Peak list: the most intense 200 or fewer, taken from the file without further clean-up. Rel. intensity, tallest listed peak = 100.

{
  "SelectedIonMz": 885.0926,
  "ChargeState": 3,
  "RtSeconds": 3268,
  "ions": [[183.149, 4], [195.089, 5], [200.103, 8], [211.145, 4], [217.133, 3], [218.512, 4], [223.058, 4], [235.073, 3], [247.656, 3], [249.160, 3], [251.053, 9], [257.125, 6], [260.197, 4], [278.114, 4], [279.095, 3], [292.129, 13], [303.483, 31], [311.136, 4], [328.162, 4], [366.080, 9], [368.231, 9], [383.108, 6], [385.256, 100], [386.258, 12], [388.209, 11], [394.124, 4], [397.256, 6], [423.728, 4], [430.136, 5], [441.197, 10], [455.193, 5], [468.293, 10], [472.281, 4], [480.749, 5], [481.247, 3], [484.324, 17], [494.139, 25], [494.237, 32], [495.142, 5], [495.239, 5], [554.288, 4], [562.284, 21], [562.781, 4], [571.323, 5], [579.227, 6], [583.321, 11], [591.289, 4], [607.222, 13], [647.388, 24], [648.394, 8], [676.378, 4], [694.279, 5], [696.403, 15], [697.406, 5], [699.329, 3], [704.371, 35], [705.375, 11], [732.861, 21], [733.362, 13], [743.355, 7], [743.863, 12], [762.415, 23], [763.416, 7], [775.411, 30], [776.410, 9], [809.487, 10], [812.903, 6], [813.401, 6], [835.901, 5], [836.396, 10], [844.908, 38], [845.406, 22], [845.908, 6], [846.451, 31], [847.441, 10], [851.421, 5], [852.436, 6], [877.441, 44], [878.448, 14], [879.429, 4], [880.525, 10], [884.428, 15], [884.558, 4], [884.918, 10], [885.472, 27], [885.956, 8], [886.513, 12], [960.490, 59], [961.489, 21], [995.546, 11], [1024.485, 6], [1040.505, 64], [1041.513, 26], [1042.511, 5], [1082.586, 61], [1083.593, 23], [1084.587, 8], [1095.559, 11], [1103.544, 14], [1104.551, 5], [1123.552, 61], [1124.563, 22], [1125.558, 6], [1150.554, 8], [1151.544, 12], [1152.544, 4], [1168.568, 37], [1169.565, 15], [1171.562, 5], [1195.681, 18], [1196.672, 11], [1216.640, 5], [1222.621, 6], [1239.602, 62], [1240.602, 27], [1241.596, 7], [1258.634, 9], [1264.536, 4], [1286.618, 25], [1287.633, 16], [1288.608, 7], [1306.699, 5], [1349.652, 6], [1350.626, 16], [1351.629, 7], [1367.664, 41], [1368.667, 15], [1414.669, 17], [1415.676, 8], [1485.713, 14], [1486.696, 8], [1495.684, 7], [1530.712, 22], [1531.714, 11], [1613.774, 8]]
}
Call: HGLGEPIAANYYQAQYDDYVPIR
Confidence in the match: near certain, 99%
Alternatives: n/a
Modified residues: none
Calculated monoisotopic mass: 2652.2609 Da
Explained intensity: 63%
Protein: GH14779p (Dmel\CG7054, Q9VD02)
Position in protein: 151-173
Organism: Drosophila melanogaster
Neutral mass: 2652.256 Da
Order not fixed by the main ion series: H1-G2, L3-E5, P21-R23
Fragment annotation: int(PI-CO) 183.149, b2 195.089, int(QA) 200.103, int(PI) 211.145, int(AAN) 257.125, int(NY) 278.114, int(YD) 279.095, int(YQ) 292.129, int(QAQ) 328.162, y3-NH3 368.231, y3 385.256, y3 iso1 386.258, b8++ 388.209, int(YDD) 394.124, b9++ 423.728, int(YYQ) 455.193, b10++ 480.749, b10++ iso1 481.247, y4 484.324, b5 494.237, b5 iso1 495.239, b11++ 562.284, b11++ iso1 562.781, b6 591.289, y5 647.388, y5 iso1 648.394, a7 676.378, b13-NH3++ 699.329, b7 704.371, b7 iso1 705.375, b14++ 743.355, y6 762.415, y6 iso1 763.416, b8 775.411, b8 iso1 776.410, b9 846.451, y7 877.441, y7 iso1 878.448, b10 960.490, b10 iso1 961.489, y8 1040.505, y8 iso1 1041.513, y8 iso2 1042.511, a11 1095.559, b11 1123.552, b11 iso1 1124.563, b11 iso2 1125.558, y9-H2O 1150.554, y9-NH3 1151.544, y9-NH3 iso1 1152.544, y9 1168.568, y9 iso1 1169.565, y10 1239.602, y10 iso1 1240.602, y10 iso2 1241.596, b12 1286.618, y11-H2O 1349.652, y11-NH3 1350.626, y11-NH3 iso1 1351.629, y11 1367.664, y11 iso1 1368.667, b13 1414.669, b13 iso1 1415.676, b14 1485.713, y12 1530.712, y12 iso1 1531.714, b15 1613.774

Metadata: The sample under study is from Drosophila melanogaster. Enzyme: trypsin. Acquisition details: instrument Q Exactive HF, fragmentation HCD.